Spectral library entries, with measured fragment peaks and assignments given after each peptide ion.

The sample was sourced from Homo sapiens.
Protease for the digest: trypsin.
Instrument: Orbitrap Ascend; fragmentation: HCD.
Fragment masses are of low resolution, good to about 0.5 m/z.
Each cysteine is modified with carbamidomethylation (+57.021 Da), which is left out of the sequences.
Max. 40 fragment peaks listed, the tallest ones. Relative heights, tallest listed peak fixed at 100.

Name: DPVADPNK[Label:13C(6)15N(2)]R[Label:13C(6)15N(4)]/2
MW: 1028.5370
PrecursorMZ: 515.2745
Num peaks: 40
120.1 13
167.1 14 y1-H2O
169.1 17
175.0 44
185.1 47 y1 or a2
186.0 25
193.1 14
199.1 22
242.1 27
255.2 13
257.1 25
272.1 34
282.2 28
303.1 14 y2-H2O
312.0 16 b3
332.2 19
341.1 20
379.9 18
408.6 23
410.1 12
413.2 13
431.2 26
457.6 21
462.8 15
483.6 17
497.3 26
498.3 59 b5
502.3 51
506.3 43 precursor-H2O++
601.4 100
670.3 12
698.3 36
700.5 81
712.4 18
736.4 19
816.4 38
817.4 39 y7
831.5 17
845.4 16 b8
892.4 15
Assignment confidence: highly likely, 95%